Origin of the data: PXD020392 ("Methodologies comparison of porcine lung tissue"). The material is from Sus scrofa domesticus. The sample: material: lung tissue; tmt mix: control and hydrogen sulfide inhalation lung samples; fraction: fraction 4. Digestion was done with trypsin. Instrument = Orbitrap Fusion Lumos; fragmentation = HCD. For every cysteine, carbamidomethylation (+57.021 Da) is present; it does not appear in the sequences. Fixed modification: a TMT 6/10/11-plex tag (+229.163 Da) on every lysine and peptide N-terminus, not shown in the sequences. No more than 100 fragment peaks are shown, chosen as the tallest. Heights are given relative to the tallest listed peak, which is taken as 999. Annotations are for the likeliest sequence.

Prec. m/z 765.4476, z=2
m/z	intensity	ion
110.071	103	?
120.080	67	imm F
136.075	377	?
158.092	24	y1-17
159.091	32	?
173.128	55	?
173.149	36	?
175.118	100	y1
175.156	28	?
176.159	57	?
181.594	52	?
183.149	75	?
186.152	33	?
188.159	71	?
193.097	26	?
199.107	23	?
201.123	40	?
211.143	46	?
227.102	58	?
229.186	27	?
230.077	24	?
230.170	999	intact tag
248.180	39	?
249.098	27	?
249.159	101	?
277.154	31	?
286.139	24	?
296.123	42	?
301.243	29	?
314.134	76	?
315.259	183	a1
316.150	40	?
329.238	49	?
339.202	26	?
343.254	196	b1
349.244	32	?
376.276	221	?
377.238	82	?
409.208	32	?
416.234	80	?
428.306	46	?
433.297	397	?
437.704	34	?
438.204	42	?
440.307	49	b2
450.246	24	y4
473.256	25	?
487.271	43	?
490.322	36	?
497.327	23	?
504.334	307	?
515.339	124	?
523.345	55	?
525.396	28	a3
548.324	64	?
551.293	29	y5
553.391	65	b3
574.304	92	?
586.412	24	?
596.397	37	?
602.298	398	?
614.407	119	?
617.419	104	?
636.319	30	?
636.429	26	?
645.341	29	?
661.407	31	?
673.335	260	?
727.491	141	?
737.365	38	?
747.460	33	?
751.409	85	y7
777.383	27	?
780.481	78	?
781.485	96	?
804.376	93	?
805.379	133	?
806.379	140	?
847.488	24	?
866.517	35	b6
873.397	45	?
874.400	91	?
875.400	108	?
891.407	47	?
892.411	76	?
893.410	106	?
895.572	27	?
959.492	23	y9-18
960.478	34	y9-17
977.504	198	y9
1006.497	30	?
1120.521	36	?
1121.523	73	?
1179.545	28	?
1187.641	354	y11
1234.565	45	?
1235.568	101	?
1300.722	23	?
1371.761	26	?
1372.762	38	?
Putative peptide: LPIPESITGFAR (firm)
Modifications: only the fixed ones; Calculated mass: 1528.8816 Da; Precursor mass error: -0.6 ppm; Share of listed intensity explained: 29%; Bond coverage: 8 of 11; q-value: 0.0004; Source protein: CDGSH iron-sulfur domain-containing protein 2 (CISD2, F1S108); Position in protein: 21-32; Precursor neutral mass: 1528.881 Da; Residues the ladder does not order: P4-E5, G9-A11